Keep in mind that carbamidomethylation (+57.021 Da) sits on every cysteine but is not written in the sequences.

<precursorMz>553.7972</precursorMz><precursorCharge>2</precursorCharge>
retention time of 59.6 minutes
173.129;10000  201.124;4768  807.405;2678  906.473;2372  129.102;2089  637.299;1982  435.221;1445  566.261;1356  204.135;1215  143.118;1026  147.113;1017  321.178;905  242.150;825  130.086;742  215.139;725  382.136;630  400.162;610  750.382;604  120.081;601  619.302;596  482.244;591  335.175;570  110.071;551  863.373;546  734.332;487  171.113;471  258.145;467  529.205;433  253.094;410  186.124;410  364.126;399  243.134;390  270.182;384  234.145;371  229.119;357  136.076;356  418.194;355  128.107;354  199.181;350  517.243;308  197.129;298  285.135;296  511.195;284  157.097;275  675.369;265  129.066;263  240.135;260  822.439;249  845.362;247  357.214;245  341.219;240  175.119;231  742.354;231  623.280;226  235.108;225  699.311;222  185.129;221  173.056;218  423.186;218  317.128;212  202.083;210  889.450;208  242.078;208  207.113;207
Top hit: TVVGLAMNSSK (99%)
Modifications: none; Theoretical neutral mass: 1105.5801 Da; Intensity explained: 68%; Protein match: Autotransporter beta-domain protein (HMPREF0397_0697, D5RBW2); Taxon: Fusobacterium nucleatum; Residues the ladder does not order: T1-V2
Fragment annotation: 147.113 is y1; 234.145 is y2; 321.178 is y3; 435.221 is y4; 566.261 is y5; 637.299 is y6; 750.382 is y7; 807.405 is y8; 906.473 is y9; 201.124 is b2; 357.214 is b4; 129.102 is y1-H2O; 130.086 is y1-NH3; 418.194 is y4-NH3; 889.450 is y9-NH3; 173.129 is a2; 143.118 is int(GL-CO); 157.097 is int(VG); 171.113 is int(GL); 185.129 is int(LA); 202.083 is int(NS); 270.182 is int(VGL); 317.128 is int(AMN); 341.219 is int(VGLA)
Further peaks fit a co-eluting peptide: AGLEDHFMGK, 2+, precursor 552.76. Ions: 129.066 is b2; 204.135 is y2; 242.150 is b3; 335.175 is y3; 482.244 is y4; 619.302 is y5; 623.280 is b6; 734.332 is y6; 863.373 is y7

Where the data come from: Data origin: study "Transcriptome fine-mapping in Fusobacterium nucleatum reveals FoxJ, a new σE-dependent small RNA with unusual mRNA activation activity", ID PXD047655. Organism(s): Fusobacterium nucleatum subsp. nucleatum ATCC 23726. Sample conditions: strain: ATCC 23726; material: cells; genome: NZ_CP028109.1. The digesting enzyme was trypsin. Measured on Orbitrap Fusion (HCD).